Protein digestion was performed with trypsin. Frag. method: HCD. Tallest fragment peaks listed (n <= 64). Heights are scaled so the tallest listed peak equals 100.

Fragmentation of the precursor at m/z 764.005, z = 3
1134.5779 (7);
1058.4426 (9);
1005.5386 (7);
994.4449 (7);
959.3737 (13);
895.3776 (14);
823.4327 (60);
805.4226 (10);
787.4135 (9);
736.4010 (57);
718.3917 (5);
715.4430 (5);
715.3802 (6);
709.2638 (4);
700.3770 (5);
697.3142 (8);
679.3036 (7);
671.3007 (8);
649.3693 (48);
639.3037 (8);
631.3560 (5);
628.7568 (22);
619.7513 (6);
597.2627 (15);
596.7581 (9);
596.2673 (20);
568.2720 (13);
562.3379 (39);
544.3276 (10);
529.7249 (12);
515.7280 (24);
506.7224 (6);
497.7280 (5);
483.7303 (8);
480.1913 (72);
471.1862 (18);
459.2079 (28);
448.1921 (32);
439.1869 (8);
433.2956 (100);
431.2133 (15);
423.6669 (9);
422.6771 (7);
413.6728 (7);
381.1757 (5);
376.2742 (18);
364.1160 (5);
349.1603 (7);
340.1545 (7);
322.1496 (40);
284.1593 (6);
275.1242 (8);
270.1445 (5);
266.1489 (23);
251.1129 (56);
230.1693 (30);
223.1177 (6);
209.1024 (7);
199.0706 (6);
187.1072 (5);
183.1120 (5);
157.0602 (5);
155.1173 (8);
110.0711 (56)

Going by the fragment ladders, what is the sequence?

Precursor: m/z 764.005; charge: 3+; neutral mass: 2288.993 Da.

y ions read from the C-terminal end; the starting point is water plus a proton (19.018):
y1 376.2742: +357.2564 = K(+229.16)
y2 433.2956: +57.0214 = G
y3 562.3379: +129.0423 = E
y4 649.3693: +87.0314 = S
y5 736.4010: +87.0317 = S
y6 823.4327: +87.0317 = S
Delta mass, final y ion to intact peptide (MH+): 1466.57 = a stretch that the mass alone does not identify

b ladder as read from the N-terminus, with a proton (1.007) as the base:
b2 251.1129: +250.1056 = a gap (could be S + Y, in either order)
b3 322.1496: +71.0367 = A
b4 459.2079: +137.0583 = H
b5 596.2673: +137.0594 = H
b6 697.3142: +101.0469 = T
b8 959.3737: +262.0595 = a gap (could be D + M(+15.99), in either order)
b9 1058.4426: +99.0689 = V

Between the cleavages of b 1058.4426 and y 823.4327, by the precursor mass: 409.13 = a stretch that the mass alone does not identify

Putting the steps together: [250.1056]AHHT[262.0595]V[409.13]SSSEGK(tmt). This is not a full sequence.

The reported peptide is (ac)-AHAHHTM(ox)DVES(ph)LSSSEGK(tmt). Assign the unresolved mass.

250.1056 = (ac)-AH (calculated 250.107)
262.0595 = M(ox)D (calculated 262.062)
409.13 = ES(ph)L (calculated 409.125)
Peptide mass: 2288.994 Da (calculated).

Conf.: 99%
Matched peaks: 433.2956 (y2) | 480.1913 (b8++) | 823.4327 (y6) | 736.4010 (y5) | 110.0711 (imm(H)) | 251.1129 (b2) | 649.3693 (y4) | 322.1496 (b3) | 562.3379 (y3) | 230.1693 (cleaved tag) | 459.2079 (b4) | 628.7568 (b11-H3PO4++) | 596.2673 (b5) | 471.1862 (b8-H2O++) | 376.2742 (y1) | 431.2133 (a4) | 895.3776 (b8-CH4SO) | 568.2720 (a5) | 959.3737 (b8) | 529.7249 (b9++) | 544.3276 (y3-H2O) | 805.4226 (y6-H2O) | 1058.4426 (b9) | 697.3142 (b6) | 275.1242 (int(HH)) | 209.1024 (int(HA)) | 1005.5386 (y8-H3PO4) | 413.6728 (b7-H2O++) | 422.6771 (b7++) | 349.1603 (b6++) | 994.4449 (b9-CH4SO) | 1134.5779 (y9-H3PO4) | 679.3036 (b6-H2O) | 340.1545 (b6-H2O++) | 223.1177 (a2) | 718.3917 (y5-H2O) | 364.1160 (int(TM(ox)D)) | 631.3560 (y4-H2O)